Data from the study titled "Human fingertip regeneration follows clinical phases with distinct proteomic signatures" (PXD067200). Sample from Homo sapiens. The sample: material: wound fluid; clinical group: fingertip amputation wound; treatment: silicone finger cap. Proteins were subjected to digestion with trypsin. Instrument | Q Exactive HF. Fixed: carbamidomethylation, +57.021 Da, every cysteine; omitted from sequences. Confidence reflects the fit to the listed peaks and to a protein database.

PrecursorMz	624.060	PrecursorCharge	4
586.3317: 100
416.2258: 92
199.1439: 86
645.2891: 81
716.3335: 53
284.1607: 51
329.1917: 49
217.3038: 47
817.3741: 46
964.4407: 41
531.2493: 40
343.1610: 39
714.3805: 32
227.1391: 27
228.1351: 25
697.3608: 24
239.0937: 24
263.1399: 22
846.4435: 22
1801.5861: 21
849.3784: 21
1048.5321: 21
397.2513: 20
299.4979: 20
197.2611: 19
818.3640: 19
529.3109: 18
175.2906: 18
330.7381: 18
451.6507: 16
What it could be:
- (ac)-ALGISPFHEHAEVVFTANDSGPR, probability 0.40
- anything else, probability 0.60
Neutral mass: 2492.211 Da
Ion assignments: 199.1439 a2, 227.1391 b2, 284.1607 b3, 329.1917 y3, 397.2513 b4, 416.2258 y4, 531.2493 y5, 645.2891 y6, 716.3335 y7, 817.3741 y8, 964.4407 y9